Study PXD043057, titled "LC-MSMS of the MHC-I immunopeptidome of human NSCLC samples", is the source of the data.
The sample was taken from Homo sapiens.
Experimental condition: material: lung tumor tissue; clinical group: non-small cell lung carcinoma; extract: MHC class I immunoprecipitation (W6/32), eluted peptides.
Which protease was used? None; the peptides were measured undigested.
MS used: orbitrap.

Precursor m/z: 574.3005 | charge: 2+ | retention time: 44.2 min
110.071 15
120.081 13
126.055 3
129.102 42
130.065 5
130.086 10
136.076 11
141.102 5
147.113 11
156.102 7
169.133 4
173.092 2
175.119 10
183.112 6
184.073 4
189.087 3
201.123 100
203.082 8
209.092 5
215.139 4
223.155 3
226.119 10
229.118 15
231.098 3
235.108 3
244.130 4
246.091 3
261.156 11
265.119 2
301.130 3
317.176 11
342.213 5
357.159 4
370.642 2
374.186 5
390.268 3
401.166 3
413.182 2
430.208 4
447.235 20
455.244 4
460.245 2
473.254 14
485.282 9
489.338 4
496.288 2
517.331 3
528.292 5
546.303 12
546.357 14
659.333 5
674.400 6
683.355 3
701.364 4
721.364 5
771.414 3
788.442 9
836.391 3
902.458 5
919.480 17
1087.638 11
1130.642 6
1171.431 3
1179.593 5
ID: DIMNKVWNK
Chance of being right: 99%
Modified residues: none
Calculated mass: 1146.5856 Da
Error: +0.8 ppm
Explained intensity: 59%
Backbone bonds with an ion: 7 of 8
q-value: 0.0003
From protein: Intermembrane lipid transfer protein VPS13B (VPS13B, Q7Z7G8)
Ion assignments: y1-H2O (129.102) | y1-NH3 (130.086) | y1 (147.113) | a2 (201.123) | b2 (229.118) | y2-NH3 (244.130) | internal MN (246.091) | y2 (261.156) | internal WN (301.130) | internal NKV (342.213) | internal MNK (374.186) | y3-NH3 (430.208) | y3 (447.235) | y7++ (460.245) | internal MNKV (473.254) | y4-H2O (528.292) | y4 (546.303) | y5 (674.400) | b6-H2O (683.355) | b6 (701.364) | y6-NH3 (771.414) | y6 (788.442) | y7-NH3 (902.458) | y7 (919.480)